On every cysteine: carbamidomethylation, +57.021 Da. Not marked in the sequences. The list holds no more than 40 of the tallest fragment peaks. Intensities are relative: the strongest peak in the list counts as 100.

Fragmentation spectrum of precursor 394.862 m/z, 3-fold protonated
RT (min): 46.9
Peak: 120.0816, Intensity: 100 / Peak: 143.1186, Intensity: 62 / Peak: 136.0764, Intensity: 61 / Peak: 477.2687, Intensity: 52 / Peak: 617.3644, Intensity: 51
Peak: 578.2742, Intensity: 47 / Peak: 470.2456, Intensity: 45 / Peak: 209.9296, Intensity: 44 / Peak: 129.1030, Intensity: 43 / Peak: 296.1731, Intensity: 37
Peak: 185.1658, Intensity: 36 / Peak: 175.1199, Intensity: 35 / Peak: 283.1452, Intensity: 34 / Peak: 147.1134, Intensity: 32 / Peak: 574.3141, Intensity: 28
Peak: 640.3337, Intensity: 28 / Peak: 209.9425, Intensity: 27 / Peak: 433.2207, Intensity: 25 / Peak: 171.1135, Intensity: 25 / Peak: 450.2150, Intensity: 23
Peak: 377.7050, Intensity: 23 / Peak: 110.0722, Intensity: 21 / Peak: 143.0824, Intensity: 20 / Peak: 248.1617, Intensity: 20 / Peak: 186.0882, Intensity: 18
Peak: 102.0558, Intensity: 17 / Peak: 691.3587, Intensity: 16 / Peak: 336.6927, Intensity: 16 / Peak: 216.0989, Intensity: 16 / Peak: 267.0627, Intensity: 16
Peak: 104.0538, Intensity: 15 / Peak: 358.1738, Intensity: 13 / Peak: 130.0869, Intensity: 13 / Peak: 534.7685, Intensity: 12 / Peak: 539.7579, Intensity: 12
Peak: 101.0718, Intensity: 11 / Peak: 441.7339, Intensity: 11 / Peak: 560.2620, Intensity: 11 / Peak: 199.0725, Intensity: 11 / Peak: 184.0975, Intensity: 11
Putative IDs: {"NEGQYPYRR": "99%"}
PTMs: none
Theoretical neutral mass: 1181.5578 Da
Matched intensity: 28%
Backbone bonds with an ion: 6 of 8
Taxon: Drosophila melanogaster
Precursor neutral mass: 1181.564 Da
Order not shown by the fragments: P6-R8
Peak annotations:
  175.1199 y(1)
  296.1731 y(4)++
  377.7050 y(5)++
  441.7339 y(6)++
  470.2456 y(7)++
  534.7685 y(8)++
  574.3141 y(4)-NH3
  433.2207 y(6)-NH3++
  216.0989 a(2)
  101.0718 immonium Q
  102.0558 immonium E
  136.0764 immonium Y

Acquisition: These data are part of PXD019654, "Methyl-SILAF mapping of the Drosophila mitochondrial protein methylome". The biological material was derived from Drosophila melanogaster. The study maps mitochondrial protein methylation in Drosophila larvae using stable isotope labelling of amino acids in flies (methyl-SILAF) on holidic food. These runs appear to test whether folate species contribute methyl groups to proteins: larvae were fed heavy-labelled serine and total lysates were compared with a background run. Digestion of the proteins employed trypsin. Ion dissociation was performed by HCD.